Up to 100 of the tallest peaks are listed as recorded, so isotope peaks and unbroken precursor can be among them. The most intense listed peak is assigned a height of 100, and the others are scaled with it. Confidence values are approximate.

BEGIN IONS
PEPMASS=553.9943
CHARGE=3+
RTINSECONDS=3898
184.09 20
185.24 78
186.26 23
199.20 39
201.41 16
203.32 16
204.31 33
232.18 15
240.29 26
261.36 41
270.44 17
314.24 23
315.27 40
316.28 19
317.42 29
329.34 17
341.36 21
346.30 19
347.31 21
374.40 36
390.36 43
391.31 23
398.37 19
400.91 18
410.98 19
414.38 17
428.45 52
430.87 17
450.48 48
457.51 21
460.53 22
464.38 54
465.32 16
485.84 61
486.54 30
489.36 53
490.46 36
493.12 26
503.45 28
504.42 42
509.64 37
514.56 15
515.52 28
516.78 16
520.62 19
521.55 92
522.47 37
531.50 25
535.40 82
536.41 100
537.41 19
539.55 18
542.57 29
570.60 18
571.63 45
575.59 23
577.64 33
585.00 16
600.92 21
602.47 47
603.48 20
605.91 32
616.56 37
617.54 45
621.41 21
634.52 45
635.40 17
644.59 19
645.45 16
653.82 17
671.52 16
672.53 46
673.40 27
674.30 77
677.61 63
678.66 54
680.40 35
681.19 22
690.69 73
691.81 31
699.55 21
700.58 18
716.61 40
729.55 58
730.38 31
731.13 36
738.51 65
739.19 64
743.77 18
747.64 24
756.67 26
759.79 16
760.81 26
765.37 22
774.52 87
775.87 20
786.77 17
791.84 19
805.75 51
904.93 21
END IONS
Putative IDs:
#1 LAEK(cam)EKVDLLFLGK (0.35)
#2 LAEKEK(cam)VDLLFLGK (0.15)
#3 LAEKE(cam)KVDLLFLGK (0.15)
#4 LAE(cam)KEKVDLLFLGK (0.10)
Annotated peaks under the best match: 204.31 [y2], 317.42 [y3], 464.38 [y4], 577.64 [y5], 690.69 [y6], 805.75 [y7], 674.30 [y11++], 185.24 [b2], 314.24 [b3], 756.67 [b6], 428.45 [b7++], 485.84 [b8++], 542.57 [b9++], 672.53 [b11++ or y6-H2O], 738.51 [y12++ or b6-H2O], 465.32 [y4 13C], 691.81 [y6 13C]

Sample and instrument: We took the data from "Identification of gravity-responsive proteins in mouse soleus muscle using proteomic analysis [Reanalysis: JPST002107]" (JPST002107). The sample derives from Mus musculus. Digest: trypsin. The spectra come from LTQ Orbitrap Elite, and fragmentation was by CID. Low-resolution MS/MS; allow 0.5 m/z on fragment masses.